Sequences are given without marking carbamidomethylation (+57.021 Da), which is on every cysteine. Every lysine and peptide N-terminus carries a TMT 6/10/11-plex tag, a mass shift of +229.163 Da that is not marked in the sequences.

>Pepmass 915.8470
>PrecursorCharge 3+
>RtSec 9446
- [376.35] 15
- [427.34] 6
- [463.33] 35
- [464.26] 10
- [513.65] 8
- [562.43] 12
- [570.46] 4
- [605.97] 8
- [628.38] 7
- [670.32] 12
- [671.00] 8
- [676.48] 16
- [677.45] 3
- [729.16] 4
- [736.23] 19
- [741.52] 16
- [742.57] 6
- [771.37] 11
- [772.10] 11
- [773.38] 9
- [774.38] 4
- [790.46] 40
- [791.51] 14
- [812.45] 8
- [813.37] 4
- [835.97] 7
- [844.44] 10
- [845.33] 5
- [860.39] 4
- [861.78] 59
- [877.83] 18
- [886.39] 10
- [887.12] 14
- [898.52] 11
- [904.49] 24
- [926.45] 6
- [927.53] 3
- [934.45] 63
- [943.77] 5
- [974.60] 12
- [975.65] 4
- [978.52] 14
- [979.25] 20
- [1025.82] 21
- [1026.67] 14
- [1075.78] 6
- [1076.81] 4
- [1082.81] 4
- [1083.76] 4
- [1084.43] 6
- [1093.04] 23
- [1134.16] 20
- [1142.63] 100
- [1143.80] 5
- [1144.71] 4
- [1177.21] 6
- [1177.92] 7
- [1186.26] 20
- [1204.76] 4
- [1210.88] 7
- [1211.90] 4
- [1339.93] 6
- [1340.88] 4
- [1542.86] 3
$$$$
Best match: ALTLIANVGGAEMAETLANNVSK
Reliability: 0.99
PTMs: only the fixed ones | Calculated monoisotopic mass: 2744.5148 Da | Error: +1.6 ppm | Share of listed intensity explained: 54% | Cleavages seen: 16 of 22 | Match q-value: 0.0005 | Protein: AP-2 complex subunit alpha-1 (PAPYR_3269, A0ABQ8USV9) | Organism: Paratrimastix pyriformis | Precursor neutral mass: 2744.519 Da | Peptide ends: one end was not made by the enzyme | Residues the ladder does not order: A1-L4, N7-V8, G10-A11, L17-A18
Fragment assignments:
* 376.35 = y1
* 463.33 = y2
* 464.26 = y2 isotope
* 562.43 = y3
* 605.97 = b11^2+
* 628.38 = b4
* 670.32 = b12^2+
* 676.48 = y4
* 677.45 = y4 isotope
* 736.23 = b13^2+
* 741.52 = b5
* 742.57 = b5 isotope
* 771.37 = b14^2+
* 790.46 = y5
* 791.51 = y5 isotope
* 812.45 = b6
* 813.37 = b6 isotope
* 835.97 = b15^2+
* 844.44 = y6-17
* 845.33 = y6-17 isotope
* 886.39 = b16^2+
* 934.45 = b17-18^2+
* 974.60 = y7
* 975.65 = y7 isotope
* 978.52 = b18^2+
* 1025.82 = b8
* 1026.67 = b8 isotope
* 1075.78 = y8
* 1076.81 = y8 isotope
* 1082.81 = b9
* 1083.76 = b20-18^2+
* 1093.04 = b20^2+
* 1204.76 = y9
* 1210.88 = b11
* 1211.90 = b11 isotope
* 1339.93 = b12
* 1340.88 = b12 isotope

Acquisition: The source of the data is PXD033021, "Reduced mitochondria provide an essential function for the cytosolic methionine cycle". The analysed material came from Paratrimastix pyriformis. Sample details: material: cells; tmt channels: differential centrifugation subcellular fractions (LOPIT). Proteins were proteolysed with trypsin. Acquisition details: instrument Orbitrap Fusion, fragmentation CID. Low-resolution MS/MS; allow 0.5 m/z on fragment masses.